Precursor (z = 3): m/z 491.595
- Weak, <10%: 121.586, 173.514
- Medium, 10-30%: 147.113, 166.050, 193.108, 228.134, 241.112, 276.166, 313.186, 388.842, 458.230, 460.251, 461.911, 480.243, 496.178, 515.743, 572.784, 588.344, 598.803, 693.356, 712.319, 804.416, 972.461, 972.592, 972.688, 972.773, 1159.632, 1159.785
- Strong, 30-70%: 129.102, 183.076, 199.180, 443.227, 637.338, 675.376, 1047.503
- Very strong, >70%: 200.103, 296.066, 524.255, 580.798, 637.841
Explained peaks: y1 +K (147.113), y4 +QNA (460.251), y5 +K (588.344), y6 +S (675.376), y7 +E (804.416), y9 +NE (1047.503), y9++ (524.255), y10++ +L (580.798), y11++ +L (637.338), b2 +AQ (200.103), b3 +L (313.186), y1-H2O (129.102), y4-NH3 (443.227), y8-H2O++ (458.230), y9-NH3++ (515.743), b2-NH3 (183.076), int. LN (228.134), y11++ M+1 (637.841)
Matches:
1. AQLLNEESKQNAK: 0.99
Mods: none
Theoretical neutral mass: 1471.7631 Da
Backbone bonds with an ion: 8 of 12
Organism: Spironucleus salmonicida

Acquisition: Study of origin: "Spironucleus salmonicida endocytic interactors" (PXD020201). Source organism: Spironucleus salmonicida. The sample: extract: native anti-HA co-immunoprecipitation eluate. Proteins were digested with trypsin. Instrument = Orbitrap Fusion Lumos.